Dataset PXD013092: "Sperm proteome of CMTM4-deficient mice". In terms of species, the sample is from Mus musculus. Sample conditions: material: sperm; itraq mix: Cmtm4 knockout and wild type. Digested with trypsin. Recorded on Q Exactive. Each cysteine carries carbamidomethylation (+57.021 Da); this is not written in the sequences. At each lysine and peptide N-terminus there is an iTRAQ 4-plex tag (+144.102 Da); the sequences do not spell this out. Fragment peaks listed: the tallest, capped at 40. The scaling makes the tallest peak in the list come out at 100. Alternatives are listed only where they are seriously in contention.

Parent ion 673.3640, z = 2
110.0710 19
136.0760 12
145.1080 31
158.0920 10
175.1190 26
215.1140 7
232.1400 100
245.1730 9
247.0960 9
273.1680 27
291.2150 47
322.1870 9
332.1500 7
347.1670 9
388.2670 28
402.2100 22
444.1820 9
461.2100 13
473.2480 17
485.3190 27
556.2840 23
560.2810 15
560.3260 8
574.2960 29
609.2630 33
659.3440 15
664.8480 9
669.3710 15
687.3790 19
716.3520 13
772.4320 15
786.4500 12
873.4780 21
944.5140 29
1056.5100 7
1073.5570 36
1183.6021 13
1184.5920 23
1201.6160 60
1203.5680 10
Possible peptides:
1. QEATLVVGGDGR: 0.99
Mods: only the fixed ones; Calculated monoisotopic mass: 1344.7119 Da; Backbone bonds with an ion: 10 of 11; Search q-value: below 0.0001; Source protein: Phosphoglucomutase-1 (Pgm1, Q9D0F9); Residues: 53-64; Measured neutral mass: 1344.713 Da
Marked peaks:
145.1080  cleaved tag
158.0920  y1-NH3
175.1190  y1
215.1140  y2-NH3
232.1400  y2
245.1730  a1
273.1680  b1
347.1670  y3
402.2100  b2
444.1820  y5-NH3
461.2100  y5
473.2480  b3
556.2840  b4-H2O
560.2810  y6
574.2960  b4
659.3440  y7
664.8480  p-NH3^2
669.3710  b5-H2O
687.3790  b5
772.4320  y8
786.4500  b6
873.4780  y9
944.5140  y10
1073.5570  y11